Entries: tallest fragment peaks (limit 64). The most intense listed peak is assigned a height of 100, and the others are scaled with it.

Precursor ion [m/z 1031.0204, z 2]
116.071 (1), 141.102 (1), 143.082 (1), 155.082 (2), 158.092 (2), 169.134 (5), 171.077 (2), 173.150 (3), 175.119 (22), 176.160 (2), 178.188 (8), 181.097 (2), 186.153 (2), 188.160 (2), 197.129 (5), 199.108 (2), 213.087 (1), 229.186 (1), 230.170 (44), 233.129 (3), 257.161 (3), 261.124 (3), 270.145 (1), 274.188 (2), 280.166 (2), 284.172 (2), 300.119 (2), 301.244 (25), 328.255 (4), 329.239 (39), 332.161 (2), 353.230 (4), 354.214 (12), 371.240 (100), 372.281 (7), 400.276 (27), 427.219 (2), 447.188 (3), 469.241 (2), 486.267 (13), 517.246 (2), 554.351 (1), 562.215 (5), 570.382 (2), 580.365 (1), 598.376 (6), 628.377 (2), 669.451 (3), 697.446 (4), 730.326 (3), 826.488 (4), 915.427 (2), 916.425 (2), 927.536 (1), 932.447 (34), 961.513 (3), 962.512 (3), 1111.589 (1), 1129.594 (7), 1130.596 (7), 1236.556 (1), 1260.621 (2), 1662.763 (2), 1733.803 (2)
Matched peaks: 175.119 -> y1 +R, 274.188 -> y2 +V, 371.240 -> y3 +P, 486.267 -> y4 +D, 932.447 -> y8, 329.239 -> b1 +[+229.1629]-V, 400.276 -> b2 +A, 598.376 -> b4 +PT, 697.446 -> b5 +V, 826.488 -> b6 +E, 927.536 -> b7 +T, 1129.594 -> b9 +SD, 158.092 -> y1-17, 257.161 -> y2-17, 353.230 -> y3-18, 354.214 -> y3-17, 469.241 -> y4-17, 915.427 -> y8-17, 580.365 -> b4-18, 1111.589 -> b9-18, 301.244 -> a1, 372.281 -> a2, 570.382 -> a4, 669.451 -> a5, 169.134 -> internal-PV-28, 181.097 -> internal-PT-18, 197.129 -> internal-PV, 199.108 -> internal-PT, 213.087 -> internal-DP, 233.129 -> internal-PY-28, 261.124 -> internal-PY, 270.145 -> internal-APT, 300.119 -> internal-SDP, 332.161 -> internal-PYA, 427.219 -> internal-PTVE, 447.188 -> internal-DPYA, 562.215 -> internal-PYADD, 230.170 -> tag ion, 916.425 -> y8-17 iso1, 1130.596 -> b9 iso1
First choice: [+229.1629]-VAPTVETSDPYADDPVR
Certainty: secure
PTMs: a TMT 6/10/11-plex tag on the N-terminus
Calculated monoisotopic mass: 2060.0265 Da
Explained intensity: 88%
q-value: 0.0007
Protein match: Sulfite oxidase, mitochondrial (SUOX, P51687)
Position in protein: 166-182
Protein's organism: Homo sapiens
Neutral mass: 2060.026 Da

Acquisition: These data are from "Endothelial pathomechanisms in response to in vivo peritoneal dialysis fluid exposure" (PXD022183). Species: Homo sapiens. The proteins had been digested by trypsin. Run on Q Exactive, fragmented with HCD.